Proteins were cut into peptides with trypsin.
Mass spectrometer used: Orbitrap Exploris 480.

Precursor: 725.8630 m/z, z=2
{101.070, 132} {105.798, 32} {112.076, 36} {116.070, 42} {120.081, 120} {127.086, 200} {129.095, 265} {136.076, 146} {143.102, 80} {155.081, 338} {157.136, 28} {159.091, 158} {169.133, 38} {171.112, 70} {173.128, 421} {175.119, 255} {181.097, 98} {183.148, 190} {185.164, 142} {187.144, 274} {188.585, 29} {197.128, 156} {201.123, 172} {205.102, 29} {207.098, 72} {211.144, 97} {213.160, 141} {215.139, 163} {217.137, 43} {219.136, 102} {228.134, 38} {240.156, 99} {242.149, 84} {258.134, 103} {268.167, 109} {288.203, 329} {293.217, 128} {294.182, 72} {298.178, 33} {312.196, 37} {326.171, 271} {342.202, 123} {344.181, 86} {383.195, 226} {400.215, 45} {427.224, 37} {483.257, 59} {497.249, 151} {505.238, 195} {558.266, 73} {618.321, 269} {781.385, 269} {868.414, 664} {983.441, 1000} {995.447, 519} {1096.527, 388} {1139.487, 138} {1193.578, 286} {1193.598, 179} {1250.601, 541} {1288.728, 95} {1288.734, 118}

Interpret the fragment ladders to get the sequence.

The 2+ precursor at m/z 725.8630 corresponds to a neutral mass of 1449.711 Da.

y series from the C-terminal end, starting value H2O + H+ (19.018):
y1 175.119: +156.101 = R
y 505.238: +330.119 = an unresolved gap
y 618.321: +113.083 = L/I
y 781.385: +163.064 = Y
y 868.414: +87.029 = S
y 983.441: +115.027 = D
y 1096.527: +113.086 = L/I
y 1193.578: +97.051 = P
y 1250.601: +57.023 = G
Delta mass, final y ion to intact peptide (MH+): 200.12 = possibly L/I + S, or T + V (order not shown)

Putting the steps together: <200.12>GPLDSYL<330.119>R. This is not a full sequence. L is written for L/I.

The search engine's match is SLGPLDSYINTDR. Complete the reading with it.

SL weighs 200.116, for the gap of 200.12.
NTD weighs 330.118, for the gap of 330.119.
Its calculated mass is 1449.710 Da, and the precursor gives 1449.711.

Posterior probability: 99%
Interpreted peaks: 127.09 (int(GP-CO)) | 136.08 (immonium Y) | 155.08 (int(GP)) | 171.11 (int(LG)) | 173.13 (a2) | 175.12 (y1) | 183.15 (int(PL-CO)) | 201.12 (b2) | 211.14 (int(PL)) | 228.13 (int(IN)) | 268.17 (int(LGP)) | 326.17 (int(PLD)) | 383.20 (int(GPLD)) | 505.24 (y4) | 618.32 (y5) | 781.39 (y6) | 868.41 (y7) | 983.44 (y8) | 1096.53 (y9) | 1193.58 (y10) | 1250.60 (y11)